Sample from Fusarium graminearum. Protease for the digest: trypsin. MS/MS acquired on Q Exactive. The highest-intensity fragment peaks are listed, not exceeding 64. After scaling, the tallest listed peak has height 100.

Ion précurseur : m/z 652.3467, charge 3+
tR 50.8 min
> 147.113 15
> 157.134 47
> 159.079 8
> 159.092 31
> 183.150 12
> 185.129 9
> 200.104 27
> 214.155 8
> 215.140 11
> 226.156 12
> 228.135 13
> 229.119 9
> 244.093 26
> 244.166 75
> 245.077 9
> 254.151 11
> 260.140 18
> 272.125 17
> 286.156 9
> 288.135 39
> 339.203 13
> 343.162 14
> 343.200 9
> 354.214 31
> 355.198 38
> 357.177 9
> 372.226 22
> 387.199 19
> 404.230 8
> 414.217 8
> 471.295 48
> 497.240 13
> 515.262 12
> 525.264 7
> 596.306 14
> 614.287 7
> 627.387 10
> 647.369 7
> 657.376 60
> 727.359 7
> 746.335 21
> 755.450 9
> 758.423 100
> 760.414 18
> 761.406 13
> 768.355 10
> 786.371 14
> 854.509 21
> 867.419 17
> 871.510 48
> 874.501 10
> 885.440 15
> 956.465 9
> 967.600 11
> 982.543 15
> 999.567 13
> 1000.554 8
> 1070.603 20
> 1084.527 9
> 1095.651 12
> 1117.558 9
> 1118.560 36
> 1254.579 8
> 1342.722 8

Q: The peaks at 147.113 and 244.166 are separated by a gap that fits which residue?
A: Difference 97.053, in line with proline (P) (residue mass 97.053).

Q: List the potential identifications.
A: GTIDQVDGVAQITWVQPK
Confidence: 99%

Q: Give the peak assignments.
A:
147.11	y1
159.08	b2
159.09	imm. W
200.10	int(AQ)
215.14	int(TI)
226.16	y2-H2O
228.14	int(QV)
229.12	int(ID)
244.09	int(DQ)
244.17	y2
254.15	b3-H2O
260.14	int(TW-CO)
272.13	int(VDG)
286.16	int(WV)
288.14	int(TW)
343.16	int(DQV)
343.20	int(QIT)
354.21	y3-H2O
355.20	y3-NH3
357.18	int(IDQ)
372.23	y3
414.22	int(WVQ)
471.30	y4
497.24	b5-H2O
515.26	int(TWVQ)
596.31	b6-H2O
657.38	y5
758.42	y6
768.36	b8-H2O
786.37	b8
867.42	b9-H2O
871.51	y7
885.44	b9
956.47	b10
982.54	y8-NH3
999.57	y8
1070.60	y9
1084.53	b11

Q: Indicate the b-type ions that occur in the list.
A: b2, b8, b9, b10 and b11.

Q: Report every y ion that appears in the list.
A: y1, y2, y3, y4, y5, y6, y7, y8 and y9.

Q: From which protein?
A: PCI domain-containing protein (FUG_LOCUS562642, A0A2H3GXR5, Gibberella zeae), residues 326 to 343.

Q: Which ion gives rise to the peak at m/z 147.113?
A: At m/z 147.113 the ion is y1, which denotes the last residue (K), charge 1+.